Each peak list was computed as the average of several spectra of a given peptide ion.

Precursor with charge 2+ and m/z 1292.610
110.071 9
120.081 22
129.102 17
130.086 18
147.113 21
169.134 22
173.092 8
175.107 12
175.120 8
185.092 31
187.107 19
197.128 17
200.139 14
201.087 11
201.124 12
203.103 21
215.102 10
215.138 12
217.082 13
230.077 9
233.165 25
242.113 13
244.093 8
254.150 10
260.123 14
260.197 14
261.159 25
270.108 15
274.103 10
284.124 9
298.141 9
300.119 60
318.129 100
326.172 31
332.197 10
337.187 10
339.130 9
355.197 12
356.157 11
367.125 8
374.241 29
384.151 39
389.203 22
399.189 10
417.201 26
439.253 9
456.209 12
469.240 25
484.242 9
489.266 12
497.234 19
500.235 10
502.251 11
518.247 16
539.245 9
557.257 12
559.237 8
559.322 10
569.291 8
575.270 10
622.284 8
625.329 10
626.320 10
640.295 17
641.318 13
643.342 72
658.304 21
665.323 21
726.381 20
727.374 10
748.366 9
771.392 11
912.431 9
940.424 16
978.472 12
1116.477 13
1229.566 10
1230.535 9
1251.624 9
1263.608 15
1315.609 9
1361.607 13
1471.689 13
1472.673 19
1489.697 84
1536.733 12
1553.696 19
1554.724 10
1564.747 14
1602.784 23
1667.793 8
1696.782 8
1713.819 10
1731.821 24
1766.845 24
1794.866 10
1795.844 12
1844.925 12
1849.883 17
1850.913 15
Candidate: TTDVTGTIELPEGVEM[Oxidation]VMPGDNIK with a sodium ion in place of a proton (+21.982 Da); the site is not settled
Estimated probability: 0.65
Also possible: TTDVTGTIELPEGVEMVM[Oxidation]PGDNIK, carrying a sodium ion in place of a proton (+21.982 Da) at an undetermined site [0.35]
The peaks do not settle the modification site.
Annotation, assuming the first: 318.13 = b3, 1489.70 = y14-CH4SO, 643.34 = y6, 300.12 = b3-H2O, 384.15 = internal-PGDN, 185.09 = b2-H2O, 374.24 = y3, 417.20 = b4, 1731.82 = y16-CH4SO, 1602.78 = y15-CH4SO, 389.20 = a4, 203.10 = b2, 658.30 = b7-H2O, 147.11 = y1, 497.23 = internal-PGDNI, 1553.70 = y14, 130.09 = y1-NH3, 129.10 = y1-H2O, 518.25 = b5, 270.11 = internal-PGD, 1263.61 = y12-CH4SO, 260.20 = y2, 260.12 = internal-TGT, 1564.75 = b15, 242.11 = internal-TGT-H2O, 557.26 = b6-H2O, 1844.93 = y17-CH4SO, 175.11 = a2, 1536.73 = a15, 1795.84 = y16, 489.27 = y4, 771.39 = b8-H2O, 575.27 = b6, 500.24 = b5-H2O, 625.33 = y6-H2O, 399.19 = b4-H2O, 1554.72 = y14+i, 626.32 = y6-NH3, 284.12 = internal-PEG

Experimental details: Sample organism: Escherichia coli. The data were collected using HCD fragmentation.